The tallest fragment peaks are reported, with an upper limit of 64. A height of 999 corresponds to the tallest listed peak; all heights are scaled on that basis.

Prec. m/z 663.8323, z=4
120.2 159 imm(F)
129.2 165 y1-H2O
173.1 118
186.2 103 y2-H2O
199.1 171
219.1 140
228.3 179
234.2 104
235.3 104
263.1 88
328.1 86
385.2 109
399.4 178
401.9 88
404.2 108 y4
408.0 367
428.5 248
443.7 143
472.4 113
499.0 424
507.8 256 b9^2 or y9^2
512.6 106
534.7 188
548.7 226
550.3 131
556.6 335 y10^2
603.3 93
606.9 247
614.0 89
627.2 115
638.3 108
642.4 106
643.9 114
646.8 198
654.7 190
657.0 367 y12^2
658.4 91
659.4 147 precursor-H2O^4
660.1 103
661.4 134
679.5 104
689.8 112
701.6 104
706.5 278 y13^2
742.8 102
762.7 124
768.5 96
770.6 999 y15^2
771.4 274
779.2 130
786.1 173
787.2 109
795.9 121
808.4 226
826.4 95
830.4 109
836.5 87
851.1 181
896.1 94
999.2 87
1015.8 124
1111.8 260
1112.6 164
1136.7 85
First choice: LVHGQC[+57.0215]FATVGAVSNPDHMNISLGK (0.90)
PTMs: carbamidomethylation on C6 | Calculated monoisotopic mass: 2651.2948 Da | Precursor error: +2.0 ppm | Matched intensity: 27% | Cleavages seen: 5 of 24 | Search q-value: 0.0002 | Residues the ladder does not order: L1-V10, G11-A12, S14-N15, P16-I21, S22-K25

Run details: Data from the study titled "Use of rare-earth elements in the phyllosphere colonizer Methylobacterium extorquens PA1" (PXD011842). Species sampled: Methylorubrum extorquens PA1. Experimental condition: strain: PA1; material: bacterial cells. Digestion protease: trypsin. Acquired on Orbitrap Fusion with HCD. Fragments were measured at unit resolution, so match them within 0.5 m/z.